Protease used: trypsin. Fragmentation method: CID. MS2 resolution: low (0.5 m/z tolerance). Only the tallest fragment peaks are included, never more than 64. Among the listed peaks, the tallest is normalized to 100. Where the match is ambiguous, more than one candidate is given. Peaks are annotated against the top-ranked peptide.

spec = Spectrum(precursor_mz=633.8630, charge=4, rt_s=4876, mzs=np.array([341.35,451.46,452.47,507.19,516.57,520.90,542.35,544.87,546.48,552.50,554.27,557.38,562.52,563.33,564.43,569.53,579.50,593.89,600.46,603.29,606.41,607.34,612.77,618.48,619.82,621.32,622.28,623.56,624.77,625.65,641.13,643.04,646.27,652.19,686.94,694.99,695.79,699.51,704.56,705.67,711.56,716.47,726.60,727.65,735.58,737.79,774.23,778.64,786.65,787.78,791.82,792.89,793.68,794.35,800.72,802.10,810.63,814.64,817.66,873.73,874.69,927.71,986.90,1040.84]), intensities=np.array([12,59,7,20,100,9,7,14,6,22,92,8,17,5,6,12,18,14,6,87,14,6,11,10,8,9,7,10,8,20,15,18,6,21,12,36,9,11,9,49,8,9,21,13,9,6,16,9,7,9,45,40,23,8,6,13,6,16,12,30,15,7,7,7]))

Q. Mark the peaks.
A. 451.46 (y1); 579.50 (y2); 726.60 (y3); 873.73 (y4); 606.41 (b3); 735.58 (b4); 641.13 (b6++); 705.67 (b7++); 774.23 (b8++); 516.57 (b8+++); 554.27 (b9+++); 603.29 (b10+++); 694.99 (b12+++); 452.47 (y1 isotope); 607.34 (b3 isotope); 874.69 (y4 isotope)

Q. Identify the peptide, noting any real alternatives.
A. [TMTpro]-DADEIK[TMTpro]EHLFFQK[TMTpro]
Conf.: confident, 99%

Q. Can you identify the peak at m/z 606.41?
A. The m/z 606.41 peak is b3, meaning the first 3 residues (DAD), charge 1+.

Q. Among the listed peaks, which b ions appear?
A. b3, b4, b6, b7, b8, b9, b10 and b12.

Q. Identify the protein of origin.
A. Ribosomal protein S6 kinase alpha-5 (RPS6KA5, O75582), residues 308 to 320.